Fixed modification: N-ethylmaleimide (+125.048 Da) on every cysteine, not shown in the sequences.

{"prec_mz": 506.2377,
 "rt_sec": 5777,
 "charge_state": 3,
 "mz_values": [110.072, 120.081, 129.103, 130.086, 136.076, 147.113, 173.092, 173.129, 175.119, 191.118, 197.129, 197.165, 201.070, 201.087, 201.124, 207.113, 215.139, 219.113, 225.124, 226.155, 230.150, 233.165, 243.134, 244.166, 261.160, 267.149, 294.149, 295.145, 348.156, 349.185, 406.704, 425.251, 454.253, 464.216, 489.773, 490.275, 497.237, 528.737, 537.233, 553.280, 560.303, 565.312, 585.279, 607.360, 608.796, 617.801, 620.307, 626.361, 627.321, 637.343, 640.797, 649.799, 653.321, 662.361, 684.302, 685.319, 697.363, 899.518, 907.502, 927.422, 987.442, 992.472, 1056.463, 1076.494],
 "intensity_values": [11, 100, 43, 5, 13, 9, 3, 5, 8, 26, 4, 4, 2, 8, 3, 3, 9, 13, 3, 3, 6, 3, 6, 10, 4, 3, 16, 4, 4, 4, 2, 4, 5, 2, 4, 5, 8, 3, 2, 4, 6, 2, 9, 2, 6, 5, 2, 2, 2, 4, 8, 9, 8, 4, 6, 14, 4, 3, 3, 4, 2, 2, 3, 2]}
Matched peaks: y1 +K (147.113); y2 +M(ox) (294.149); y4 +QD (537.233); y5 +F (684.302); y6 2+ +K (406.704); y7 +D (927.422); y7 2+ (464.216); y8 +E (1056.463); y8 2+ (528.737); y9 2+ +L (585.279); y10 2+ +E (649.799); y11 2+ +A (685.319); b2 +FA (219.113); b3 +E (348.156); y1-H2O (129.103); y1-NH3 (130.086); y2-CH4SO (230.150); y5-CH4SO (620.307); y8-CH4SO (992.472); y9-CH4SO 2+ (553.280); y10-CH4SO 2+ (617.801); y10-H2O 2+ (640.797); y11-CH4SO 2+ (653.321); a2 (191.118); internal AE-CO (173.092); internal AE (201.087); internal EL-CO (215.139); internal EL-H2O (225.124); internal EL (243.134); immonium F (120.081)
Best hit: FAELEDKFQDM(ox)K (high, 99%)
Mods: oxidation on M11
Elemental formula: C67H101N15O23S
Calculated mass: 1515.6915 Da
Precursor mass error: -0.2 ppm
Explained intensity: 69%
Bond coverage: 10 of 11
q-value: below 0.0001
Source protein: Dishevelled associated activator of morphogenesis, isoform D (DAAM, M9MSM5)
Residues: 1284-1295
Taxon: Drosophila melanogaster

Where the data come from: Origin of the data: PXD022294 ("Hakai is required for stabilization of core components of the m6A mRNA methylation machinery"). Species of origin: Drosophila melanogaster. Experimental condition: strain: S2R+; material: cells; genotype: control knockdown (lacZ dsRNA). The sample was digested using trypsin. Acquisition: HCD on Q Exactive Plus.